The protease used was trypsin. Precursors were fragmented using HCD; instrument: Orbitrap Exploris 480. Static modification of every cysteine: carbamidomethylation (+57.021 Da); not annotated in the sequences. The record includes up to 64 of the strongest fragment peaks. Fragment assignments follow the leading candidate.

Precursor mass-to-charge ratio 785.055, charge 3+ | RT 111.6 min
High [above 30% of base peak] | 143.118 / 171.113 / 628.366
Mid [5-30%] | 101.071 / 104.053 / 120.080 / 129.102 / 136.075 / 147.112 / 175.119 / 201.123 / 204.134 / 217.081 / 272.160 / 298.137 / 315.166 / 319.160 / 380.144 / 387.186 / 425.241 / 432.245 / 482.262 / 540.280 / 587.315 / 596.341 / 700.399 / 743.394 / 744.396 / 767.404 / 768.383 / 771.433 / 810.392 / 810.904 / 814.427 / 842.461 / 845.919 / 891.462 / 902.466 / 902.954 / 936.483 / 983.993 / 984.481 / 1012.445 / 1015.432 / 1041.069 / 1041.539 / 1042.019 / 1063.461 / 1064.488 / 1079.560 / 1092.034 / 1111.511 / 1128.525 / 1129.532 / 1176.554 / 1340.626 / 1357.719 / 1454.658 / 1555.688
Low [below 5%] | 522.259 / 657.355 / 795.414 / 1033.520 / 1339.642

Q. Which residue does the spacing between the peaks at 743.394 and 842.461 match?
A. The gap is 99.067, which matches valine (V), residue mass 99.068.

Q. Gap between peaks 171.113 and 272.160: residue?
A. The gap amounts to 101.047; the matching residue is threonine (T) at residue mass 101.048.

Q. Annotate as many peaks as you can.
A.
F immonium: 120.080
y1-H2O: 129.102
Y immonium: 136.075
a2: 143.118
y1: 147.112
b2: 171.113
int(VT): 201.123
y2: 204.134
int(TD): 217.081
b3: 272.160
y3: 319.160
int(TDY): 380.144
b4: 387.186
int(DPVL): 425.241
y4: 432.245
int(PVLN[Deamidated]G): 482.262
y6: 628.366
y7: 743.394
y14++: 810.392
y8: 842.461
y15++: 845.919
y16++: 902.466
y17++: 983.993
y19++: 1092.034

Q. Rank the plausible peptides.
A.
- AVTDYLAETDRFEVDPVLN[Deamidated]GK (confidence 99%)

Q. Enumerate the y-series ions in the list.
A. y1, y2, y3, y4, y6, y7, y8, y14, y15, y16, y17 and y19.

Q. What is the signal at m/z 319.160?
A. The m/z 319.160 peak is y3, meaning the last 3 residues (NGK), charge 1+.

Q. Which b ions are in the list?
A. b2, b3 and b4.

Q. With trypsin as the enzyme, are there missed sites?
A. missed=1; after R11.